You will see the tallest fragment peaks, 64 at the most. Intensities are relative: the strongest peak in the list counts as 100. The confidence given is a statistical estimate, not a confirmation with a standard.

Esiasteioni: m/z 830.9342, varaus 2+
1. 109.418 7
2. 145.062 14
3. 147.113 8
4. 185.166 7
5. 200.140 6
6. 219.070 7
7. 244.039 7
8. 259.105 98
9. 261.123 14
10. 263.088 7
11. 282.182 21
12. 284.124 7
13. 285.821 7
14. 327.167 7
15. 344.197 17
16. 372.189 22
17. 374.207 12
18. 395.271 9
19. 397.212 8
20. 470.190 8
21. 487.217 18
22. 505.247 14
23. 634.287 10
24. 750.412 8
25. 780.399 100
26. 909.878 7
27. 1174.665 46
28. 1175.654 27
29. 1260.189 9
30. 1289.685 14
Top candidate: SGNIDPALIPYIMEK (0.90)
Modifications: none
Theoretical neutral mass: 1659.8542 Da
Share of listed intensity explained: 77%
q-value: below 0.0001
Protein match: Acetate kinase (ackA, P37877)
Protein positions: 240-254
Organism: Bacillus subtilis
Peak assignments:
1. 109.418 7 ?
2. 145.062 14 b2+
3. 147.113 8 y1+
4. 185.166 7 ?
5. 200.140 6 ?
6. 219.070 7 ?
7. 244.039 7 ?
8. 259.105 98 b3+
9. 261.123 14 internal PY
10. 263.088 7 ?
11. 282.182 21 internal PAL
12. 284.124 7 internal DPA
13. 285.821 7 ?
14. 327.167 7 ?
15. 344.197 17 a4+
16. 372.189 22 b4+
17. 374.207 12 internal IPY
18. 395.271 9 ?
19. 397.212 8 internal IDPA
20. 470.190 8 b5-NH3+
21. 487.217 18 b5+
22. 505.247 14 internal PYIM
23. 634.287 10 ?
24. 750.412 8 ?
25. 780.399 100 y6+
26. 909.878 7 ?
27. 1174.665 46 y10+
28. 1175.654 27 ?
29. 1260.189 9 ?
30. 1289.685 14 y11+

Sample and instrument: The sample was taken from Bacillus subtilis subsp. subtilis str. 168. The sample: strain: 168. Digest: trypsin. The measurements were made on Q Exactive.